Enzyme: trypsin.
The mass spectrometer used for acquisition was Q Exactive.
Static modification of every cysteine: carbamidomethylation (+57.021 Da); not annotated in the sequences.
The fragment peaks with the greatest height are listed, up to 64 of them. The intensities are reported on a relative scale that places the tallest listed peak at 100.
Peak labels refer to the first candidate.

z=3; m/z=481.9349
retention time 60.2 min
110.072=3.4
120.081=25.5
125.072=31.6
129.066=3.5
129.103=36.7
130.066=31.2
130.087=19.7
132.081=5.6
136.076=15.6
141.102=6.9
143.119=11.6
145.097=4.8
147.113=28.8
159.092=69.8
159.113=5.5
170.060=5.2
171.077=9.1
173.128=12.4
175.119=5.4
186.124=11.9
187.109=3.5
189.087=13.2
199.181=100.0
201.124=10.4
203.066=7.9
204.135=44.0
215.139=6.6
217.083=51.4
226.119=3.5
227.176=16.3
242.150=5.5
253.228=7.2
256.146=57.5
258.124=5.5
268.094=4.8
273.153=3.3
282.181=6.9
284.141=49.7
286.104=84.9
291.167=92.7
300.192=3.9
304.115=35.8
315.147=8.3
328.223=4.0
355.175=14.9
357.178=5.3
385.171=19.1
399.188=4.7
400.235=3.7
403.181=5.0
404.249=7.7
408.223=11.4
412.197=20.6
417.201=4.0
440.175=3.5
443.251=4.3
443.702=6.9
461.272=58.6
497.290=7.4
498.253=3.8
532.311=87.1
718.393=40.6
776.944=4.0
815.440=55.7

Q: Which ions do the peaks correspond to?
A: 147.113 = y1 +K | 204.135 = y2 +G | 291.167 = y3 +S | 404.249 = y4 +I | 461.272 = y5 +G | 532.311 = y6 +A | 718.393 = y7 +W | 815.440 = y8 +P | 408.223 = y8 2+ | 227.176 = b2 +LI | 328.223 = b3 +T | 443.251 = b4 +D | 129.103 = y1-H2O | 130.087 = y1-NH3 | 186.124 = y2-H2O | 187.109 = y2-NH3 | 273.153 = y3-H2O | 199.181 = a2 | 129.066 = internal AG | 173.128 = internal IS-CO | 189.087 = internal TD-CO | 201.124 = internal IS | 203.066 = internal DS | 215.139 = internal IT | 217.083 = internal TD | 242.150 = internal AGI | 256.146 = internal PW-CO | 258.124 = internal WA | 284.141 = internal PW | 286.104 = internal TDS-H2O | 304.115 = internal TDS | 315.147 = internal WAG | 355.175 = internal PWA | 399.188 = internal DSVP | 403.181 = internal TDSV | 412.197 = internal PWAG | 417.201 = internal ITDS | 159.092 = Imm-W

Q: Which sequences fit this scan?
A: LITDSVPWAGISGK (very strong)

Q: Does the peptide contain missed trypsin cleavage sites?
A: No missed cleavages.